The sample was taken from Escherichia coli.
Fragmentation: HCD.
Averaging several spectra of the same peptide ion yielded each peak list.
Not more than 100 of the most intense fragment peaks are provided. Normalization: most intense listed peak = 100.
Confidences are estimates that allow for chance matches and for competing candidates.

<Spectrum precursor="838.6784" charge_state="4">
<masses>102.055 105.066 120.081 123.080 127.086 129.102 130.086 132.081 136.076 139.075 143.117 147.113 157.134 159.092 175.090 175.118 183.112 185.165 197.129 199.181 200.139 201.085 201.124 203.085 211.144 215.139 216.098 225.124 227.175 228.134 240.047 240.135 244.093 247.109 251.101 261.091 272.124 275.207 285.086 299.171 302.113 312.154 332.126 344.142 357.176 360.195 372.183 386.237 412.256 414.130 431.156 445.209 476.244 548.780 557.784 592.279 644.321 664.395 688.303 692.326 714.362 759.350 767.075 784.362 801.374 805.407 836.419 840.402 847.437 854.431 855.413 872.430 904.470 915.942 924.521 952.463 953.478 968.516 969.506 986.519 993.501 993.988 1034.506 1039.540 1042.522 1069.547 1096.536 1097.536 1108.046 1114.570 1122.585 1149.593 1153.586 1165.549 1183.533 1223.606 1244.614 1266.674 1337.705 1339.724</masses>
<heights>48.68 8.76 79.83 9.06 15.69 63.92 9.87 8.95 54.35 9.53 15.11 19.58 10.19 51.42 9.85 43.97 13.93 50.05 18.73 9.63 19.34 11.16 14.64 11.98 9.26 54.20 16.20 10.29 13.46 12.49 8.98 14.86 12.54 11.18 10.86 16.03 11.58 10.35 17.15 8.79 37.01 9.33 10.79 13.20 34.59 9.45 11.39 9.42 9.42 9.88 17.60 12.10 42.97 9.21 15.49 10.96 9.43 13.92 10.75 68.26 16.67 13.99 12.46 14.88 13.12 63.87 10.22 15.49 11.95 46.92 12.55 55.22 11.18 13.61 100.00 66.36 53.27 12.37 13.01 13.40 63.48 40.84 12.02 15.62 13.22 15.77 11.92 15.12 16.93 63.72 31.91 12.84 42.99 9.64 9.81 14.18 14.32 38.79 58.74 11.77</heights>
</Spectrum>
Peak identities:
mz,ion
102.06,a1
120.08,Imm-F
129.10,y1-H2O
130.09,y1-NH3
136.08,Imm-Y
147.11,y1
215.14,a2
225.12,b2-H2O
275.21,y2
299.17,int. ALN
332.13,int. AME
344.14,int. DDL
386.24,y3-H2O
412.26,int. IALN
445.21,int. AMEL
548.78,b10-H2O²⁺
557.78,b10²⁺
644.32,b6
664.40,y5
759.35,b7
854.43,b8-H2O
855.41,b8-NH3
872.43,b8
904.47,y15²⁺
924.52,y7
1034.51,y17²⁺
1039.54,y8
1096.54,b10-H2O
1097.54,b10-NH3
1114.57,b10
1153.59,y9
1266.67,y10
1337.71,y11
Shortlist: {"ELGTKDDLLEVAMELEN(deam)IALNDPYFIEKK": "very high"}
Calculated mass: 3350.6843 Da
Matched intensity: 42%
Bonds covered: 14 of 28
Source protein: Citrate synthase (gltA, P0ABH7)
Location: 329-357
Residues the ladder does not order: E1-D6, L9-E10, V11-A12, M13-E14, L15-I18, P23-Y24, F25-E27